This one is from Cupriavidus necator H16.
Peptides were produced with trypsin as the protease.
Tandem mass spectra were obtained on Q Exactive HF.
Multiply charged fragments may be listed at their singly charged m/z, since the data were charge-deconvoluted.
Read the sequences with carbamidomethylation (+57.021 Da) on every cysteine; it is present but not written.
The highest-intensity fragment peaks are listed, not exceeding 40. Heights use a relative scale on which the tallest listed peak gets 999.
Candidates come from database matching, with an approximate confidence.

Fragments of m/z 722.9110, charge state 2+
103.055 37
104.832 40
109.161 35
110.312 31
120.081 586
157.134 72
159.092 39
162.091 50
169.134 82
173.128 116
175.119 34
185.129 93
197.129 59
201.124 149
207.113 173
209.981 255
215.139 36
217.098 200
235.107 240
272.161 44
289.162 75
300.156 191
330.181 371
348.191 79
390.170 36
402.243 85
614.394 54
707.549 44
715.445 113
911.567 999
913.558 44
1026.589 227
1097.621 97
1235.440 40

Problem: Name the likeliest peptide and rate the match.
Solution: FSLADPVTLVLGGR 99%

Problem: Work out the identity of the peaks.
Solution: 911.567 (y9+), 120.081 (F immonium), 330.181 (b3-H2O+), 235.107 (b2+), 1026.589 (y10+), 217.098 (b2-H2O+), 300.156 (int LAD), 207.113 (a2+), 201.124 (int SL), 173.128 (int SL-CO), 715.445 (y7+), 1097.621 (y11+), 185.129 (int LA), 402.243 (y4+), 169.134 (int PV-CO), 348.191 (b3+), 289.162 (y3+), 157.134 (int LA-CO), 197.129 (int PV), 614.394 (y6+), 272.161 (int SLA), 215.139 (int TL), 175.119 (y1+)

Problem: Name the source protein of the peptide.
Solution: Outer membrane receptor, TonB dependent (fhuE, Q0K0L0), residues 471 to 484.

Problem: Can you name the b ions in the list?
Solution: b2 and b3.

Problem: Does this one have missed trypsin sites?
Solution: It has none.

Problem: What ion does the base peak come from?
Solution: m/z 911.567 = y9+; the last 9 residues (PVTLVLGGR), charge 1+.